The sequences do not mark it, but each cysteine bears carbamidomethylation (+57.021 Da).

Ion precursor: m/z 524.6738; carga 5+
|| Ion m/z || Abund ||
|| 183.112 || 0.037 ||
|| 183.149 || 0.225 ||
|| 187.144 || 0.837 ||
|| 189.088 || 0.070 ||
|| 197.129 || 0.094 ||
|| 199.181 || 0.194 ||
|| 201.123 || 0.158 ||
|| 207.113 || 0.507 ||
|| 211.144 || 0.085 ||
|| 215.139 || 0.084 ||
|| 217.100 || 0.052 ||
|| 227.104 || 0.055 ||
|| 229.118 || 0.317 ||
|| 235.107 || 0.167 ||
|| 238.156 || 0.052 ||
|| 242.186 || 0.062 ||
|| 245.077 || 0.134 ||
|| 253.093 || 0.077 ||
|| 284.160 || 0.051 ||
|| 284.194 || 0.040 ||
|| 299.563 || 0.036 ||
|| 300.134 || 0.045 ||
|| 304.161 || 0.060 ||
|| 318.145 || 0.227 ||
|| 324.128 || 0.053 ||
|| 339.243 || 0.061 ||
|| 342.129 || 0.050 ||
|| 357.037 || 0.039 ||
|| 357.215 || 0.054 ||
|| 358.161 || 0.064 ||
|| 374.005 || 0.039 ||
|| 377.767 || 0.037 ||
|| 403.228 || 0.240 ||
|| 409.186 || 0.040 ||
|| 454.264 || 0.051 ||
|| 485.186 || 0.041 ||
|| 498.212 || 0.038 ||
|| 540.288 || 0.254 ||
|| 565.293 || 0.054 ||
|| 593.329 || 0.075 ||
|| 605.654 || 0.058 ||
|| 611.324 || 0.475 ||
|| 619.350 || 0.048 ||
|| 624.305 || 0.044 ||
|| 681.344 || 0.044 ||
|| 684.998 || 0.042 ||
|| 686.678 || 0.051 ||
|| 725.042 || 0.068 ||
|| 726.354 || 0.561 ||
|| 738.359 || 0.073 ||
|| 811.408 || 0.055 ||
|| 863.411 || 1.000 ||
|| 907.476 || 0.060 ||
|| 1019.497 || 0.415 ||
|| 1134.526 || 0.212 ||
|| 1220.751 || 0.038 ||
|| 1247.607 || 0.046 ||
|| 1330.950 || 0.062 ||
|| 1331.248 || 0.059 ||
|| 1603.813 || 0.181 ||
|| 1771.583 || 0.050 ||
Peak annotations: {"304.16": "y(2)", "403.23": "y(3)", "540.29": "y(4)", "611.32": "y(5)", "726.35": "y(6)", "863.41": "y(7)", "1019.50": "y(9)", "1134.53": "y(10)", "1247.61": "y(11)", "624.31": "y(11)(2+)", "738.36": "y(13)(2+)", "1603.81": "y(14)", "907.48": "y(16)(2+)", "686.68": "y(18)(3+)", "235.11": "b(2)", "318.15": "b(3)-18", "207.11": "a(2)", "183.15": "int(PI-28)", "187.14": "int(TI-28)", "189.09": "int(ST)", "197.13": "int(TI-18)", "201.12": "int(LD-28)", "211.14": "int(PI)", "215.14": "int(TI)", "227.10": "int(EP)", "229.12": "int(LD)", "242.19": "int(IK)", "245.08": "int(DE)", "253.09": "int(HD)", "324.13": "int(HDA)", "342.13": "int(DEP)", "357.22": "int(IKD)", "358.16": "int(LDE)", "454.26": "int(PIKD)"}
Peptide: FSTILDEPIKDILDGVHDAHVER (confidence 0.99)
Calculated mass: 2618.3340 Da
Matched intensity: 83%
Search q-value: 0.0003

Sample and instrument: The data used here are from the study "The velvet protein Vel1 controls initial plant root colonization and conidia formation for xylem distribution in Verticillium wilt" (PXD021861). Material from Verticillium dahliae JR2 was analysed. Experimental condition: strain: JR2; material: mycelium; medium: potato dextrose medium; time: 72 h growth; extract: GFP-Trap affinity pull-down. The peptides result from digestion with trypsin. Instrument of acquisition: Q Exactive HF. Charge deconvolution was applied to those fragments whose charge was readable.